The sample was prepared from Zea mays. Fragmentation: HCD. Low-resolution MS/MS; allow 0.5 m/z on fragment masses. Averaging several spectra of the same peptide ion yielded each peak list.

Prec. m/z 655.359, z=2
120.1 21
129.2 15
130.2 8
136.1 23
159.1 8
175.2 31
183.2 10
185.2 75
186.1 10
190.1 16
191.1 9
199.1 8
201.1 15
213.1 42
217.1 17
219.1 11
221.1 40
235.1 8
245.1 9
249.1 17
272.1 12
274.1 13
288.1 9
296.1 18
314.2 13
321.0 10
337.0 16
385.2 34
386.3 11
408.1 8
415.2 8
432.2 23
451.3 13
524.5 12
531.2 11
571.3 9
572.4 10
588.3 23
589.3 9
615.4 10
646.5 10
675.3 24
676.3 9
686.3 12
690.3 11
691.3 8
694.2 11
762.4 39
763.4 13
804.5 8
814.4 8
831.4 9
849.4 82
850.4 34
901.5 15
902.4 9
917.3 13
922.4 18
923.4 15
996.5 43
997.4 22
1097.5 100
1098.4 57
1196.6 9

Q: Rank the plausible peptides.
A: IVTFSSSGVGSLR (prob. 99%)

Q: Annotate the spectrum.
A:
mz,ion
1097.5,y11
849.4,y9
185.2,a2
1098.4,y11 isotope
996.5,y10
213.1,b2
762.4,y8
850.4,y9 isotope
175.2,y1
675.3,y7
432.2,y4
588.3,y6
997.4,y10 isotope
120.1,imm(F)
296.1,b3-H2O
314.2,b3
763.4,y8 isotope
531.2,y5
646.5,p-H2O++
589.3,y6 isotope
676.3,y7 isotope
1196.6,y12
571.3,y6-NH3
831.4,y9-H2O
288.1,y2
415.2,y4-NH3

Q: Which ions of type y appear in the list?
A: y1, y2, y4, y5, y6, y7, y8, y9, y10, y11 and y12.

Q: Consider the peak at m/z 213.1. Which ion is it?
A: At m/z 213.1: b2, corresponding to the first 2 residues (IV), charge 1+.

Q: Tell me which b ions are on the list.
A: b2 and b3.